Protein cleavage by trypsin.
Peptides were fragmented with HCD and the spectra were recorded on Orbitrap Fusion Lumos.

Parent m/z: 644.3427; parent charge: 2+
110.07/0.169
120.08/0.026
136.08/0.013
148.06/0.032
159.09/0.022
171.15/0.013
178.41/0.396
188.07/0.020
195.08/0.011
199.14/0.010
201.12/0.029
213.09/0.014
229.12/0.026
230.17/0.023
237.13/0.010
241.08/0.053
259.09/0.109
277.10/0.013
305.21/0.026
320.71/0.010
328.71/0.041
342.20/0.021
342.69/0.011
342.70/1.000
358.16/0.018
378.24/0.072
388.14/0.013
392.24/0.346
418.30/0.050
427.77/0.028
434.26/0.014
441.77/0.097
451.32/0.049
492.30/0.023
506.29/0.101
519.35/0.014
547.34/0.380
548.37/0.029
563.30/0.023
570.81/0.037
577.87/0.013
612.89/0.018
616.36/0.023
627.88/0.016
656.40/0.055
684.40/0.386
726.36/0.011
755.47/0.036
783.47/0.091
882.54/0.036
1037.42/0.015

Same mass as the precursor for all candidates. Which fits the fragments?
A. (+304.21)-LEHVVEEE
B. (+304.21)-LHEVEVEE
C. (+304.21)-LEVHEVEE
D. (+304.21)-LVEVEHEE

(A)

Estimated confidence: 0.99
Assignments:
mz,ion
684.40,b3
547.34,b2
392.24,b4(2+)
110.07,immonium H
259.09,y2-18
506.29,b6(2+)
441.77,b5(2+)
783.47,b4
656.40,a3
418.30,b1
570.81,b7(2+)
882.54,b5
755.47,a4
148.06,y1
201.12,internal VE-28
229.12,internal VE
305.21,intact tag
358.16,internal VEE
519.35,a2
388.14,y3-18
171.15,internal VV-28
277.10,y2
199.14,internal VV
237.13,internal HV